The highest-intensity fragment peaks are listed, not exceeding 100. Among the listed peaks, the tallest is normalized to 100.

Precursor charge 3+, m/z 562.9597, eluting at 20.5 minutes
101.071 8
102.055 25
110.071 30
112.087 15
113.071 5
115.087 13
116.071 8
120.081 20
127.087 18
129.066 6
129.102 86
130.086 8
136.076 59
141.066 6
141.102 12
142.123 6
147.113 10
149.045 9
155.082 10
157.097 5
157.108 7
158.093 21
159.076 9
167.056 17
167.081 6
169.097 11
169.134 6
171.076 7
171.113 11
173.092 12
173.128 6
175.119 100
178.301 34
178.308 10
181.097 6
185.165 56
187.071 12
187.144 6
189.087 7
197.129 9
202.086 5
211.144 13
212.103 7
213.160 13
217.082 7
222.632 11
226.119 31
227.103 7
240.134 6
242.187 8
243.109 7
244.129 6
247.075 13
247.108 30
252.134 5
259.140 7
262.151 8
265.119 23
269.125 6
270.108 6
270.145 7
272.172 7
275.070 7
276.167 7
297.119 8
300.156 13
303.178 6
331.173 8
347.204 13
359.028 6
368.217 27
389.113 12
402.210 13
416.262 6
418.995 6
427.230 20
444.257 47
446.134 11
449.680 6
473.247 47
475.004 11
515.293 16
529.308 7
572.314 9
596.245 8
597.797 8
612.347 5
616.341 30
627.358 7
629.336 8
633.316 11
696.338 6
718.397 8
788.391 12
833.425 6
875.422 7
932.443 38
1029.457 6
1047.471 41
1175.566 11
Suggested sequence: VLGEIKDGSGDTAPATR, near certain, 99%
Monoisotopic mass: 1685.8584 Da; Precursor mass error: -0.7 ppm; Matched intensity: 37%; Protein's organism: Scylla paramamosain; Neutral mass: 1685.857 Da; Residues the ladder does not order: V1-L2, G3-I5, G10-D11
Annotated peaks:
102.06  immonium E
112.09  immonium R-NH3
157.11  y1-H2O
158.09  y1-NH3
175.12  y1
185.17  a2
213.16  b2
222.63  y4++
240.13  internal APA
242.19  a3
252.13  internal TAP-H2O
259.14  y2-NH3
270.15  internal TAP
276.17  y2
300.16  internal LGE
347.20  y3
427.23  y4-NH3
444.26  y4
515.29  y5
616.34  y6
788.39  y8
875.42  y9
932.44  y10
1029.46  y11-H2O
1047.47  y11
1175.57  y12

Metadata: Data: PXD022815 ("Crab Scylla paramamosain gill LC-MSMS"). The sample derives from Scylla paramamosain. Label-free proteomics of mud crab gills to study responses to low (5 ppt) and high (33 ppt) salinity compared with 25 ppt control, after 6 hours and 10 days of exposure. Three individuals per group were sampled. Proteins were subjected to digestion with trypsin. Data were collected with HCD fragmentation on Orbitrap Fusion Lumos.